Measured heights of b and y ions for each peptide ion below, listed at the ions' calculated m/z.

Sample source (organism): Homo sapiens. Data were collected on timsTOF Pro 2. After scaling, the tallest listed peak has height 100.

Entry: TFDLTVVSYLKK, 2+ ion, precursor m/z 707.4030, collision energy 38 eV
275.208(43) (y2)
364.150(63) (b3)
477.234(100) (b4)
551.355(59) (y4)
638.387(22) (y5)
677.350(48) (b6)
737.456(83) (y6)
836.524(91) (y7)
937.572(57) (y8)
1050.656(50) (y9)
1165.683(24) (y10)

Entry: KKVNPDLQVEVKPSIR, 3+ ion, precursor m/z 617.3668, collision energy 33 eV
375.235(37) (y3)
462.269(54) (b8++)
464.285(31) (y8++)
470.309(9) (b4)
472.288(100) (y4)
511.803(22) (b9++)
528.314(30) (y9++)
600.383(34) (y5)
625.859(7) (b11++)
682.388(16) (b6)
690.896(11) (y12++)
699.451(20) (y6)
747.917(9) (y13++)
795.472(28) (b7)
828.494(20) (y7)
861.499(53) (y15++)
927.562(26) (y8)
1022.599(15) (b9)
1151.642(34) (b10)

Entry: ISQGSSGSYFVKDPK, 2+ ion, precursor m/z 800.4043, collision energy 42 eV
244.166(75) (y2)
386.203(49) (b4)
487.287(47) (y4)
560.267(14) (b6)
586.356(16) (y5)
733.424(32) (y6)
867.384(85) (b9)
896.488(30) (y7)
983.520(84) (y8)
1014.453(58) (b10)
1040.541(14) (y9)
1113.521(14) (b11)
1214.605(100) (y11)
1241.616(13) (b12)
1271.627(14) (y12)
1356.643(42) (b13)
1399.685(14) (y13)

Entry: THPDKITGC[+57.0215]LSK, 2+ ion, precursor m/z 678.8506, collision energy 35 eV
234.145(42) (y2)
239.114(55) (b2)
347.229(64) (y3)
564.281(45) (y5)
665.329(55) (y6)
778.413(84) (y7)
1021.535(49) (y9)
1118.587(100) (y10)

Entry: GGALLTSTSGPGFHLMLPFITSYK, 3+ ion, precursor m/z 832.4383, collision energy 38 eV
299.171(49) (b4)
310.176(45) (y2)
412.255(86) (b5)
498.256(77) (y4)
513.303(57) (b6)
600.335(12) (b7)
611.340(10) (y5)
675.368(30) (y11++)
788.415(11) (b9)
825.939(48) (y14++)
845.436(26) (b10)
854.450(11) (y15++)
855.461(21) (y7)
869.453(13) (b18++)
897.966(11) (y16++)
948.490(34) (y17++)
968.545(34) (y8)
992.006(13) (y18++)
1042.530(100) (y19++)
1099.072(85) (y20++)
1099.586(98) (y9)
1212.670(32) (y10)
1349.729(11) (y11)
1650.871(54) (y14)

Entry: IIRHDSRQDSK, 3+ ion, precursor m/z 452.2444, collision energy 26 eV
383.277(29) (b3)
486.728(28) (y8++)
564.779(21) (y9++)
621.321(100) (y10++)
972.449(42) (y8)

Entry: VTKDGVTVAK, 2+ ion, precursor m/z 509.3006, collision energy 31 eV
218.150(25) (y2)
317.218(34) (y3)
329.218(14) (b3)
418.266(39) (y4)
444.245(15) (b4)
501.267(34) (b5)
517.334(45) (y5)
574.356(100) (y6)
600.335(34) (b6)
689.383(82) (y7)
701.383(18) (b7)
800.451(8) (b8)
817.478(47) (y8)
871.488(10) (b9)
918.525(49) (y9)

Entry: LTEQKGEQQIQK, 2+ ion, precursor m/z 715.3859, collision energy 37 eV
275.171(42) (y2)
344.182(100) (b3)
388.255(72) (y3)
472.240(76) (b4)
516.314(33) (y4)
600.335(29) (b5)
644.373(39) (y5)
657.357(29) (b6)
773.415(20) (y6)
786.399(13) (b7)
830.437(74) (y7)
914.458(24) (b8)
958.532(71) (y8)
1042.516(52) (b9)
1086.590(31) (y9)
1155.600(55) (b10)
1215.633(13) (y10)
1283.659(47) (b11)
1316.680(6) (y11)

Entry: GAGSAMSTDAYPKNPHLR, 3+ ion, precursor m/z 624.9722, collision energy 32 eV
288.203(69) (y2)
318.682(13) (y5++)
425.262(100) (y3)
431.256(78) (y7++)
512.788(39) (y8++)
522.315(32) (y4)
548.307(49) (y9++)
636.358(44) (y5)
656.344(30) (y11++)
699.860(56) (y12++)
764.453(11) (y6)
765.380(54) (y13++)
800.899(10) (y14++)
844.415(11) (y15++)
861.505(68) (y7)
872.925(58) (y16++)
1024.569(30) (y8)
1311.680(10) (y11)

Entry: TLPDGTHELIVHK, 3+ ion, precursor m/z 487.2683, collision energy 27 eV
284.172(44) (y2)
488.782(44) (y8++)
574.807(100) (y10++)
609.408(49) (y5)
623.333(100) (y11++)
738.451(51) (y6)

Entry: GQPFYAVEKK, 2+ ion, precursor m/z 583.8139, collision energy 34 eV
275.208(12) (y2)
404.250(73) (y3)
503.319(28) (y4)
574.356(25) (y5)
593.272(29) (b5)
737.419(100) (y6)
884.488(27) (y7)
981.540(84) (y8)

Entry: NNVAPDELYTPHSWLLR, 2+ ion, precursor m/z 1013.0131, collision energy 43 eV
229.093(55) (b2)
328.162(13) (b3)
399.199(100) (b4)
908.510(27) (y7)
1009.558(42) (y8)
1016.468(31) (b9)
1117.516(31) (b10)
1214.569(77) (b11)
1285.705(29) (y10)
1626.828(52) (y13)
1697.865(53) (y14)

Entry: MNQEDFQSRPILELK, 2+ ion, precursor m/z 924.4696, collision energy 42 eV
260.197(75) (y2)
374.149(67) (b3)
389.239(52) (y3)
502.324(100) (y4)
503.192(64) (b4)
712.460(17) (y6)
1083.652(81) (y9)
1474.790(64) (y12)
1588.742(33) (b13)

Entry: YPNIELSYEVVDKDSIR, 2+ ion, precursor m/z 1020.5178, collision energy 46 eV
375.166(38) (b3)
375.235(100) (y3)
488.250(78) (b4)
617.293(29) (b5)
618.357(72) (y5)
730.377(16) (b6)
733.384(54) (y6)
832.452(68) (y7)
931.521(45) (y8)
1060.563(13) (y9)
1307.652(51) (b11)
1310.659(13) (y11)
1423.743(33) (y12)
1552.785(47) (y13)
1665.801(38) (b14)